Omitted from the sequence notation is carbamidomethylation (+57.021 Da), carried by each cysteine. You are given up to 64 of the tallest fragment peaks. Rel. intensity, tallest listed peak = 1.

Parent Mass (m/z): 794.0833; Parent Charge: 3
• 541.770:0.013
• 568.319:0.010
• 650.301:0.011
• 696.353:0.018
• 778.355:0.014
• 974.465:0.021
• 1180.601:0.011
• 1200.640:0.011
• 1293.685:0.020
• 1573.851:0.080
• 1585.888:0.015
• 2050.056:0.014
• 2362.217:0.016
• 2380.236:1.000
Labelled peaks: 974.465 is y8 | 1200.640 is y10 +IL | 2050.056 is y16 | 1180.601 is b9 | 1293.685 is b10 +I | 2380.236 is precursor
Top hit: SSRPEFYK[hydroxyisobutyryl]VILGAHEEYIR
Match confidence: 35%
Runners-up: something unlisted 65%
Observed mass: 2379.228 Da

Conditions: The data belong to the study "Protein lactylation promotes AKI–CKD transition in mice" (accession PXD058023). The sample was taken from Mus musculus. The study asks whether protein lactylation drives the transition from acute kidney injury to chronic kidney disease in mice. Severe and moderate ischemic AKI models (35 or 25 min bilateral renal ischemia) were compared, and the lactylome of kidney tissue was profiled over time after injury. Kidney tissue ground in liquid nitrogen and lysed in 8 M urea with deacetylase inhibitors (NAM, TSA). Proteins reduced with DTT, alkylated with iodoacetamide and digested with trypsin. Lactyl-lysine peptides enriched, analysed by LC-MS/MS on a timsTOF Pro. Experimental condition: material: kidney. The digestion used trypsin. Spectrometer: timsTOF Pro. These are deconvoluted peaks, so an ion of higher charge, the precursor included, can appear at its 1+ m/z.